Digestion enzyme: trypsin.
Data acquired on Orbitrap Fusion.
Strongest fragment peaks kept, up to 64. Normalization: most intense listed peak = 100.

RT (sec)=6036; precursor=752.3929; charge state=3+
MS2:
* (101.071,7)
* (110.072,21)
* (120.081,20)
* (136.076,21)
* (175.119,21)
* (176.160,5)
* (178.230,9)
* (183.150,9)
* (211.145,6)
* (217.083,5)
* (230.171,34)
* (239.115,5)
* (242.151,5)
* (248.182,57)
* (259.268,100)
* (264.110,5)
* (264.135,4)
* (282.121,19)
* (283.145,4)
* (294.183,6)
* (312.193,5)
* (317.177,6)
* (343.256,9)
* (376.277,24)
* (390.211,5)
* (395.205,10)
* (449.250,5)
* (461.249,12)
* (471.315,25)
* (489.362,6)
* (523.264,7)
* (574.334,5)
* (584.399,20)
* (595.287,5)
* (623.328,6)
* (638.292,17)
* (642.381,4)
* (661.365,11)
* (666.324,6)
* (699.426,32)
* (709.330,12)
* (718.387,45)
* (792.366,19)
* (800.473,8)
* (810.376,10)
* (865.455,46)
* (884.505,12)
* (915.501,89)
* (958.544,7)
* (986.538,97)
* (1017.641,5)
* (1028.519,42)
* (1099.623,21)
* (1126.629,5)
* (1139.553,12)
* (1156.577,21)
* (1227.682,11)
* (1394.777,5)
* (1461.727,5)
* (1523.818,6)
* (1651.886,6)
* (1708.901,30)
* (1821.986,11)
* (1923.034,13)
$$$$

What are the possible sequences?
- (tmt)-LQIDTDAIQYFGSLATNR 0.90

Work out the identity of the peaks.
m/z 175.119: y1
m/z 390.211: y3
m/z 461.249: y4
m/z 574.334: y5
m/z 661.365: y6
m/z 718.387: y7
m/z 865.455: y8
m/z 1028.519: y9
m/z 1156.577: y10
m/z 343.256: b1
m/z 471.315: b2
m/z 584.399: b3
m/z 699.426: b4
m/z 800.473: b5
m/z 915.501: b6
m/z 986.538: b7
m/z 1099.623: b8
m/z 1227.682: b9
m/z 1139.553: y10-NH3
m/z 958.544: a7
m/z 217.083: int DT
m/z 242.151: int QI
m/z 101.071: Imm-Q
m/z 120.081: Imm-F
m/z 136.076: Imm-Y
m/z 230.171: tag ion

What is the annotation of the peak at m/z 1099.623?
m/z 1099.623 is labelled b8, which refers to the first 8 residues (LQIDTDAI), charge 1+.

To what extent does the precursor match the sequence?
Against the calculated m/z of 752.4005, the error is -10.1 ppm.

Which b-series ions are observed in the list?
b1, b2, b3, b4, b5, b6, b7, b8 and b9.

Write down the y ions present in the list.
y1, y3, y4, y5, y6, y7, y8, y9 and y10.